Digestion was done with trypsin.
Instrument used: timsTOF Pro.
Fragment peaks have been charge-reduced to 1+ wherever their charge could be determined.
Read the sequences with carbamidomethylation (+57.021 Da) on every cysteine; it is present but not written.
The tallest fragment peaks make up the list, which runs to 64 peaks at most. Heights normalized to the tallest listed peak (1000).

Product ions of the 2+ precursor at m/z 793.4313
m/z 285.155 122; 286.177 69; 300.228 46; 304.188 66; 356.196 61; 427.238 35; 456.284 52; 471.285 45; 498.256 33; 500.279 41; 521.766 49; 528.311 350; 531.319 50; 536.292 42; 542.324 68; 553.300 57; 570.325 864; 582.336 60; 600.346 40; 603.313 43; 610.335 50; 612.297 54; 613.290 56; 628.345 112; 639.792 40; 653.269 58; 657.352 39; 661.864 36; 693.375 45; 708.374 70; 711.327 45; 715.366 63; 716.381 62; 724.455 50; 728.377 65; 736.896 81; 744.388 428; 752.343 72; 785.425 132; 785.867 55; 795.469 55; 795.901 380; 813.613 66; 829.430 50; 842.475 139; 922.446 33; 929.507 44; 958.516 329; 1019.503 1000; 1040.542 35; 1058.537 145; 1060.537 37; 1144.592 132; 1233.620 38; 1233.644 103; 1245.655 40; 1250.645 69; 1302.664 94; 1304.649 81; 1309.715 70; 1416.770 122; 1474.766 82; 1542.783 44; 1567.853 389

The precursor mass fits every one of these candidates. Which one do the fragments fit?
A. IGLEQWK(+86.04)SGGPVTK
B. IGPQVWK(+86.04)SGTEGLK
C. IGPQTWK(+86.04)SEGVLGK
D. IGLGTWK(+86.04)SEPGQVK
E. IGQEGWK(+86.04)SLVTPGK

Choose D, IGLGTWK(+86.04)SEPGQVK.

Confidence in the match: 90%
Fragment matches: 744.39 y(7); 528.31 y(5); 958.52 y(8); 1058.54 b(9); 842.48 b(7); 1144.59 y(9); 285.16 internal GQV; 628.35 b(6); 1302.66 y(11); 736.90 y(13)++; 708.37 y(12)++; 728.38 y(13)-NH3++; 610.34 b(6)-H2O; 929.51 b(8); 1245.66 y(10); 600.35 a(6); 657.35 y(6); 1040.54 b(9)-H2O